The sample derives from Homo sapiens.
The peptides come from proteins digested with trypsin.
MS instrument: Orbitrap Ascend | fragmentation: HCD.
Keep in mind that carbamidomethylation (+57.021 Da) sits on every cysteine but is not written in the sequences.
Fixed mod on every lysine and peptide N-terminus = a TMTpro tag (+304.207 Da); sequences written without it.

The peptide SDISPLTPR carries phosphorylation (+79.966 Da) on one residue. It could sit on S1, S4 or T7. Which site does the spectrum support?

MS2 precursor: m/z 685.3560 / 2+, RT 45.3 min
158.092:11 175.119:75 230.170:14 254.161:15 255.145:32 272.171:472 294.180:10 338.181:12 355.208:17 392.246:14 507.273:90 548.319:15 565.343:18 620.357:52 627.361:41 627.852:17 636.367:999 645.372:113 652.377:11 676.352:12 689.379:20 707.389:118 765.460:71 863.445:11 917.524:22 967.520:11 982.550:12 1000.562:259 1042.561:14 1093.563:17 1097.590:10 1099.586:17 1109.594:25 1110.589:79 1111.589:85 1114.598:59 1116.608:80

The modified site is T7, giving SDISPLT[Phospho]PR. Modification at T7 explains b4 at 707.389 and b6 at 917.524; modification at S4 does not. There is a fit between b2 at 507.273, b3 at 620.357 and b4 at 707.389 and T7, and none between b2 at 507.273, b3 at 620.357 and b4 at 707.389 and S1.

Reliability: confident, 99%
Matched peaks: 158.092 -> y1-NH3; 175.119 -> y1; 254.161 -> y2-H2O; 255.145 -> y2-NH3; 272.171 -> y2; 355.208 -> y3-H3PO4; 392.246 -> b1; 507.273 -> b2; 565.343 -> y5-H3PO4; 620.357 -> b3; 636.367 -> parent-H3PO4++; 652.377 -> y6-H3PO4; 676.352 -> parent-H2O++; 689.379 -> b4-H2O; 707.389 -> b4; 765.460 -> y7-H3PO4; 863.445 -> y7; 917.524 -> b6; 1000.562 -> b7-H3PO4